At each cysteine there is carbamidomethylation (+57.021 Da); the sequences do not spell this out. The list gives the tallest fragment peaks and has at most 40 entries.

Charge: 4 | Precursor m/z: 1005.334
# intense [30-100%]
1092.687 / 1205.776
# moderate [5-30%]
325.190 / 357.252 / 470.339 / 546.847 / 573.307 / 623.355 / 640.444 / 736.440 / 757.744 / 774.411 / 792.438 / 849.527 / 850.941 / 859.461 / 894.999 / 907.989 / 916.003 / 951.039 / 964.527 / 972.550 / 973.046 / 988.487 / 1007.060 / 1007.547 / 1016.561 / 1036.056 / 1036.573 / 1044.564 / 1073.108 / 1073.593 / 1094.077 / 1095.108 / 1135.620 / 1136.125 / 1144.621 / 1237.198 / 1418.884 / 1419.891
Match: HLQLAIRNDEELNK(carb)LLSGVTIAQGGVLPNIQAVLLPK [doubtful, 25%] / (carb)-HLQLAIRNDEELNKLLSGVTIAQGGVLPNIQAVLLPK [doubtful, 10%]
These differ only in where the modification sits.
Precursor neutral mass: 4017.307 Da
What each peak is (first sequence): y10 (1092.69) | y11 (1205.78) | b16^2+ 13C (973.05) | b14^2+ (859.46) | b20-17^2+ (1136.13) | b15^2+ (916.00) | b16^2+ (972.55) | y10^2+ (546.85) | b20-18^2+ (1135.62) | b14-17^2+ (850.94) | b18^2+ (1044.56) | y3 (357.25) | y14 13C (1419.89) | int. PNIQAV (623.36) | y14 (1418.88) | int. LPN (325.19) | b18-17^2+ (1036.06) | b14^3+ (573.31) | b17-17^2+ (1007.55) | y6 (640.44) | b17-18^2+ (1007.06) | b20^2+ (1144.62) | y4 (470.34)

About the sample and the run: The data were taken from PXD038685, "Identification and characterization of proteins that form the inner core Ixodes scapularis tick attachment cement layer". The study's record names Ixodes scapularis and Oryctolagus cuniculus. The protease used was trypsin. The instrument used was Q Exactive HF.